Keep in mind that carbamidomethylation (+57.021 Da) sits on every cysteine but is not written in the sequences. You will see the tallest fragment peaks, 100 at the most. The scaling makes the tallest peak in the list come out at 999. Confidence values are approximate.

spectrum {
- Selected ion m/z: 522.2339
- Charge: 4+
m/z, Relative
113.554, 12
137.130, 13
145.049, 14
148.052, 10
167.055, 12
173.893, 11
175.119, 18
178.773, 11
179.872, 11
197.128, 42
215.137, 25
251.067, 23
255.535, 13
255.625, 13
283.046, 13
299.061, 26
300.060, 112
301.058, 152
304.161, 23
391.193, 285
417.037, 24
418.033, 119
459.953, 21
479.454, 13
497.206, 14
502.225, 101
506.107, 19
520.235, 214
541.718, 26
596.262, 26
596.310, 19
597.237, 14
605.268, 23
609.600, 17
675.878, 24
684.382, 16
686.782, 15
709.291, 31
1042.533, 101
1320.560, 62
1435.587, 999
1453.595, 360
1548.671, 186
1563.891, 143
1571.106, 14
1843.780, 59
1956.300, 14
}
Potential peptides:
  ELETQISELQEDLESER with a calcium ion in place of two protons (+37.947 Da) (unlocalised)	40%
  something unlisted	60%
Fragment matches: 175.12 = y1; 215.14 = a2; 304.16 = y2; 391.19 = y3; 502.23 = y4-H2O; 520.24 = y4; 686.78 = y11^2; 1320.56 = b11-H2O; 1435.59 = b12-H2O; 1453.60 = b12; 1548.67 = b13-H2O; 1843.78 = y15

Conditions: Sample: Mus musculus. Enzyme: trypsin. MS instrument: Orbitrap Fusion Lumos. Multiply charged fragments may be listed at their singly charged m/z, since the data were charge-deconvoluted.